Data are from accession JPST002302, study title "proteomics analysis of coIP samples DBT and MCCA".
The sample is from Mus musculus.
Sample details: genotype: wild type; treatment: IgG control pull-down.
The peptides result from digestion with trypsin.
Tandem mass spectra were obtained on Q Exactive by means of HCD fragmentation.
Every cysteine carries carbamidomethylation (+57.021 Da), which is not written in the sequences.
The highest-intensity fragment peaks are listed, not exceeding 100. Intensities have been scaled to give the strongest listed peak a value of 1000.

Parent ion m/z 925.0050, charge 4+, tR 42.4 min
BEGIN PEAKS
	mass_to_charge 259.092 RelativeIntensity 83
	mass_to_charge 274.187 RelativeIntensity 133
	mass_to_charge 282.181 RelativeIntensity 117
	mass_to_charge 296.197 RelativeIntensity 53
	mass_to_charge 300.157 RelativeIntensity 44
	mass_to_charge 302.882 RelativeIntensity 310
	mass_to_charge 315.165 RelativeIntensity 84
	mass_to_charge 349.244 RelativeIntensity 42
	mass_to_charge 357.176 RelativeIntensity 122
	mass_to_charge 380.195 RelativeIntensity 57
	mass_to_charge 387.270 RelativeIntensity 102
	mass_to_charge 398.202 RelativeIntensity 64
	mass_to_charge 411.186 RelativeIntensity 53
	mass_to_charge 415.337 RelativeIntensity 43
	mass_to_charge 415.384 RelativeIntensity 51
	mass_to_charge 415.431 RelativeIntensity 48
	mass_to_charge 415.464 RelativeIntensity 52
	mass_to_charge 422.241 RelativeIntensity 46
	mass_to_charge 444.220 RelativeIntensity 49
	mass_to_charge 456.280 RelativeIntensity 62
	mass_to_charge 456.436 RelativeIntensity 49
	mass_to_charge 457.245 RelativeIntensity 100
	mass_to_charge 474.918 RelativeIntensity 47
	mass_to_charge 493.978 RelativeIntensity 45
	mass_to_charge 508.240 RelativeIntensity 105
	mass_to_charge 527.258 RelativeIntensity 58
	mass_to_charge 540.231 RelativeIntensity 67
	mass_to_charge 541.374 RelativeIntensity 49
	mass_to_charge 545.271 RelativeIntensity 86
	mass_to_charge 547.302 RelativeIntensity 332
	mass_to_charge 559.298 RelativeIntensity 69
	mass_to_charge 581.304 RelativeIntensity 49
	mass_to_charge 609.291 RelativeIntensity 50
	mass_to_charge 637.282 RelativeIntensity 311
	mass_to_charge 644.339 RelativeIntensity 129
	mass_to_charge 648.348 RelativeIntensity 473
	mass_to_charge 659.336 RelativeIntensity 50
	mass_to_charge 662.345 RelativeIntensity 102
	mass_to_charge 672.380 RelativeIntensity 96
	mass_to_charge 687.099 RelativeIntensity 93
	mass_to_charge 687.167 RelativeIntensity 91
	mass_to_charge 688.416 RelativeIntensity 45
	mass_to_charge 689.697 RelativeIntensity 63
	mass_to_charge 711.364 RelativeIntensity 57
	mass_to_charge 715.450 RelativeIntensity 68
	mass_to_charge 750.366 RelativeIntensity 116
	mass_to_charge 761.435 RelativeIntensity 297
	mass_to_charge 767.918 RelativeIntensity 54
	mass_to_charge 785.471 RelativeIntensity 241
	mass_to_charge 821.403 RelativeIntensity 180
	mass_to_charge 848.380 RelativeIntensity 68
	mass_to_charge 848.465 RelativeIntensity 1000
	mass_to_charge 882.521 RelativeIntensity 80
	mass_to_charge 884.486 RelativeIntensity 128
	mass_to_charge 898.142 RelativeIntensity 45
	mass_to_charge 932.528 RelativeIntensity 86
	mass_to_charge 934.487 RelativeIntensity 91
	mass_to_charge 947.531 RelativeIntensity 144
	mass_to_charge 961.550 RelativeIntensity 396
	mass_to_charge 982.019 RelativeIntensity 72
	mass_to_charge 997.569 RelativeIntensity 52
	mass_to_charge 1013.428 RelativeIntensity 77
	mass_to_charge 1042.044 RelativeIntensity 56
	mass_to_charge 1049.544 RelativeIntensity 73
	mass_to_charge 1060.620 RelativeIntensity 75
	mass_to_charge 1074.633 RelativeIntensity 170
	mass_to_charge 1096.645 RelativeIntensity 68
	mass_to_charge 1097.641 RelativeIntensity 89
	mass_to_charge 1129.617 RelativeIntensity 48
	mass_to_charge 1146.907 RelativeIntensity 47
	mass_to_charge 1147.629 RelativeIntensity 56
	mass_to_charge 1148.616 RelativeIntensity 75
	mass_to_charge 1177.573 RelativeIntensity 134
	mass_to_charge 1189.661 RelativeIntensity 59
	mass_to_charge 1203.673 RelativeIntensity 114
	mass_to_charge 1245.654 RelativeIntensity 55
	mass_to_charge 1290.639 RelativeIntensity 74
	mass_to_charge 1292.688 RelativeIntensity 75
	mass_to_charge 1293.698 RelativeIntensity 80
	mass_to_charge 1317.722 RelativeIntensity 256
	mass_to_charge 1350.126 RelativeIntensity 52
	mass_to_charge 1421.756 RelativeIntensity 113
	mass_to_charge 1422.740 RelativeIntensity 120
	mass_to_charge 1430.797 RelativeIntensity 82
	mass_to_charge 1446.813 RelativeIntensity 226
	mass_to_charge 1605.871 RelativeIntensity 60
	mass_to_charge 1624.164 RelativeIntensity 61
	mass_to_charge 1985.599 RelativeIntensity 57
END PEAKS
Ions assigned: 274.187 is y2+ +VR; 387.270 is y3+ +L; 547.302 is y4+ +C; 648.348 is y5+ +T; 761.435 is y6+ +L; 848.465 is y7+ +S; 961.550 is y8+ +L; 1074.633 is y9+ +L; 1203.673 is y10+ +E; 1317.722 is y11+ +N; 1430.797 is y12+ +L; 662.345 is b6+; 1446.813 is b13+; 1042.044 is b19++; 282.181 is b3-H2O+; 644.339 is b6-H2O+; 259.092 is int(EE); 315.165 is int(TVN); 357.176 is int(LNE); 411.186 is int(PPSE); 422.241 is int(PPQV); 508.240 is int(PPPSE); 540.231 is int(PPSEE); 559.298 is int(PPQVH); 637.282 is int(PPPSEE); 672.380 is int(PPQVHL); 688.416 is int(PQVHLL)
Best hit: VTVNTFPPQVHLLPPPSEELALNELLSLTCLVR
Posterior probability: 0.90
Mods: only the fixed ones
Monoisotopic mass: 3695.9961 Da
Error: -1.4 ppm
Share of listed intensity explained: 52%
Measured neutral mass: 3695.991 Da
Order not shown by the fragments: V1-F6, P7-L13, P14-E19, L20-A21, V32-R33